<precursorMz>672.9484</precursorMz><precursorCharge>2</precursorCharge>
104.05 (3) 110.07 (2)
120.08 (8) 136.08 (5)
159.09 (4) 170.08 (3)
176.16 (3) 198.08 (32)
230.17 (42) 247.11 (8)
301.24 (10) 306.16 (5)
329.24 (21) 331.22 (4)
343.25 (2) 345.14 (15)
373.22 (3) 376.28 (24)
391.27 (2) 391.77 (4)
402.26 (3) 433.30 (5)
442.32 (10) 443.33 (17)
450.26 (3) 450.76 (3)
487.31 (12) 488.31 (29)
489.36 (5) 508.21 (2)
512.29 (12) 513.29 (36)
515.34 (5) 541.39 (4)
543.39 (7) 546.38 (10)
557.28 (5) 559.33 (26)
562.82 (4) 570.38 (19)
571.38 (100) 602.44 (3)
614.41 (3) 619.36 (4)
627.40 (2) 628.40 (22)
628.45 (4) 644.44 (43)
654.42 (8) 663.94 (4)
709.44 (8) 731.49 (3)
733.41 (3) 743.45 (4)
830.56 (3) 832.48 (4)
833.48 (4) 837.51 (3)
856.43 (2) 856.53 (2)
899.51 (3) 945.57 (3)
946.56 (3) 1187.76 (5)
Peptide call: (tmt)-TALVELLK(tmt)
Confidence in the match: 90%
Error: +2.1 ppm; Bonds covered: 7 of 7; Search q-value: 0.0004; Residues whose order the peaks leave open: none
Peak assignments: {"230.17": "intact tag", "376.28": "y1", "489.36": "y2", "515.34": "b3", "331.22": "b1", "743.45": "b5", "663.94": "precursor-H2O++", "402.26": "b2", "731.49": "y4", "614.41": "b4", "602.44": "y3", "830.56": "y5", "856.53": "b6"}

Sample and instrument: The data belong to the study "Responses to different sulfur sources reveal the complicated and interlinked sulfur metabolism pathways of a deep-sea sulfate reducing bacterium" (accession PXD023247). The biological material was derived from Oceanidesulfovibrio marinus. Conditions of this sample: run type: fraction series; strain: CS1; material: cells. Digestion: trypsin. How were the spectra acquired? On Q Exactive Plus, using HCD.